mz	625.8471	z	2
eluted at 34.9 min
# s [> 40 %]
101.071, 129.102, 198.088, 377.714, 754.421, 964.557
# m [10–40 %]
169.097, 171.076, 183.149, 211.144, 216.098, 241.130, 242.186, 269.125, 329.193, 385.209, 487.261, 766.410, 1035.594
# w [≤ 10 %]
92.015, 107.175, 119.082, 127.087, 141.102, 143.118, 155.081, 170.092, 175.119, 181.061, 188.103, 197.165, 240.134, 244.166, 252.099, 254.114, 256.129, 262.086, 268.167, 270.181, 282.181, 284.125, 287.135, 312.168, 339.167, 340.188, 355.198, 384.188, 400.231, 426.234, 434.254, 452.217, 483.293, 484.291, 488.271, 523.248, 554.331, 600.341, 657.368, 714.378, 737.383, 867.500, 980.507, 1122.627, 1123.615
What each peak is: {"101.071": "a1", "127.087": "int(PG-CO)", "141.102": "int(AP-CO)", "155.081": "int(PG)", "169.097": "int(AP)", "175.119": "y1", "183.149": "int(PL-CO)", "188.103": "a2", "198.088": "b2-H2O", "211.144": "int(PL)", "216.098": "b2", "256.129": "int(SAP)", "268.167": "int(LPG)", "269.125": "b3-H2O", "282.181": "int(APL)", "287.135": "b3", "312.168": "y3-NH3", "329.193": "y3", "355.198": "int(PGLS)", "377.714": "y8²⁺", "384.188": "b4", "400.231": "y4", "426.234": "int(PGLSA)", "434.254": "y9²⁺", "487.261": "y5", "600.341": "y6", "657.368": "y7", "754.421": "y8", "867.500": "y9", "964.557": "y10", "1035.594": "y11", "1122.627": "y12"}
Sequence: [Carbamidomethyl]-ASAPLPGLSAPGR (prob. 0.85)
Mods: carbamidomethylation on the N-terminus | Calculated monoisotopic mass: 1249.6779 Da | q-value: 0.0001 | Residues whose order the peaks leave open: P11-G12

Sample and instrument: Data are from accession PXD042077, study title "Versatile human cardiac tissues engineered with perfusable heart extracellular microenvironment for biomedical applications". Species: Sus scrofa domesticus. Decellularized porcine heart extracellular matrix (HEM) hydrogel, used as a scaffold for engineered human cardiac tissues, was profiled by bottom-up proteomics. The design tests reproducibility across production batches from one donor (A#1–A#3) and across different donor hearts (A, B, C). Recorded for this sample: material: decellularized heart extracellular matrix hydrogel. The digestion used trypsin. Setup: Q Exactive HF, HCD.